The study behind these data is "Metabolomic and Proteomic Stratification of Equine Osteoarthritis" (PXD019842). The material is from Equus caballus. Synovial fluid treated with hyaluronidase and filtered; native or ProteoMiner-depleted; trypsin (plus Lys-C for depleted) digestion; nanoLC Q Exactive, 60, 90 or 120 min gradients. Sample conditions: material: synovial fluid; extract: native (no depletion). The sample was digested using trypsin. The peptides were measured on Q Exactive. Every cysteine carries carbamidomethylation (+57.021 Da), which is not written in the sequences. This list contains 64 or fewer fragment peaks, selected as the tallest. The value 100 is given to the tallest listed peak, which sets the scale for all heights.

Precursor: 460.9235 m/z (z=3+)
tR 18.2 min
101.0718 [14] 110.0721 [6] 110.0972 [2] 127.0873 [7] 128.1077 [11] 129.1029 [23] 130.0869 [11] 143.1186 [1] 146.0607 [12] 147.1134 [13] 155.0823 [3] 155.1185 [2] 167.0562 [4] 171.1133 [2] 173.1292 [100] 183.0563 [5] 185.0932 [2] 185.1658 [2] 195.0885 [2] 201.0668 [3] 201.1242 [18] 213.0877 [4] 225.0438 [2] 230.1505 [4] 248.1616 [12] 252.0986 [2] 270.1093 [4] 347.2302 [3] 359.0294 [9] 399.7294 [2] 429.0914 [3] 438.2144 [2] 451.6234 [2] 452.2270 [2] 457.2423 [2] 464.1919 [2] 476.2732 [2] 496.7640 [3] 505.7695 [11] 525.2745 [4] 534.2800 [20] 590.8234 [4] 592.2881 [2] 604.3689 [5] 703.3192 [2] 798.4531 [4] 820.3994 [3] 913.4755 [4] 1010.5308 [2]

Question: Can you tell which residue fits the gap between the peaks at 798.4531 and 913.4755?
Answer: The gap is 115.0224, which matches aspartate (D), residue mass 115.0269.

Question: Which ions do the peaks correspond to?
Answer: 110.0721 (imm H), 127.0873 (internal GP-28), 129.1029 (y1-18), 130.0869 (y1-17), 143.1186 (internal IG-28), 147.1134 (y1), 155.0823 (internal GP), 171.1133 (internal IG), 173.1292 (a2), 185.0932 (internal PD-28), 195.0885 (internal GH), 201.1242 (b2), 213.0877 (internal PD), 230.1505 (y2-18), 248.1616 (y2), 270.1093 (internal GPD), 347.2302 (y3), 399.7294 (y7(2+)), 438.2144 (internal DGHK), 452.2270 (internal GHKE), 457.2423 (y8(2+)), 476.2732 (y4), 496.7640 (y9-18(2+)), 505.7695 (y9(2+)), 525.2745 (y10-18(2+)), 534.2800 (y10(2+)), 590.8234 (y11(2+)), 604.3689 (y5), 798.4531 (y7), 913.4755 (y8), 1010.5308 (y9)

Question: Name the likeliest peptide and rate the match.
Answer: TVIGPDGHKEVTK [very strong]

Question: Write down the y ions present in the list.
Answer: y1, y2, y3, y4, y5, y7, y8, y9, y10 and y11.

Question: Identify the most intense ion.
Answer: m/z 173.1292 is identified as a2, representing the first 2 residues (TV), charge 1+, minus CO.

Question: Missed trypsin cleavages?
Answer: 1, on the C-terminal side of K9.